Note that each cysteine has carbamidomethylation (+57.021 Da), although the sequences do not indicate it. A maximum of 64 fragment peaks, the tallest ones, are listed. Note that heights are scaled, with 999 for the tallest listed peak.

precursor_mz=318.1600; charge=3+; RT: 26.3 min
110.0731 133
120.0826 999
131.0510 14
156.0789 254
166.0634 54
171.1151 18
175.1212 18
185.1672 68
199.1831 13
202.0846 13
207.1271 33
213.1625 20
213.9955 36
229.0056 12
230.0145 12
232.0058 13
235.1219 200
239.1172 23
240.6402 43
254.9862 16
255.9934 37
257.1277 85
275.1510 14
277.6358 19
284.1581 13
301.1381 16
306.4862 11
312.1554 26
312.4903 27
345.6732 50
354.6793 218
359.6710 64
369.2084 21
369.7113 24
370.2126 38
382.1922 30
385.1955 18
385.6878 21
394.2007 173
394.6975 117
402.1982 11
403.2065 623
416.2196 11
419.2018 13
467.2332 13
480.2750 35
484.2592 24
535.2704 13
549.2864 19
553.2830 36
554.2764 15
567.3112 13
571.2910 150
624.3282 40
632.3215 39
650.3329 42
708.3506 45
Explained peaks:
156.0789  y1 +H
257.1277  y2 +T
370.2126  y3 +L
484.2592  y4 +N
571.2910  y5 +S
708.3506  y6 +H
354.6793  y6++
403.2065  y7++ +P
382.1922  b3 +FPH
239.1172  y2-H2O
467.2332  y4-NH3
553.2830  y5-H2O
277.6358  y5-NH3++
345.6732  y6-H2O++
394.2007  y7-H2O++
394.6975  y7-NH3++
312.4903  parent-NH3+++
202.0846  internal-SN
207.1271  internal-PH-CO
235.1219  internal-PH
416.2196  internal-SNLT
549.2864  internal-PHSNL
650.3329  internal-PHSNLT
110.0731  immonium H
120.0826  immonium F
Sequence: FPHSNLTH
ID confidence: secure, 99%
Modified residues: none; Chemical formula: C43H61N13O12; Theoretical neutral mass: 951.4563 Da; Precursor error: +2.0 ppm; Intensity explained: 81%; Backbone bonds with an ion: 7 of 7; Protein: Tektin-3 (TEKT3, Q9BXF9); Residues: 37-44; Organism: Homo sapiens; Order taken from the database: none

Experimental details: Organism: Homo sapiens. The technique used to fragment the peptides was HCD.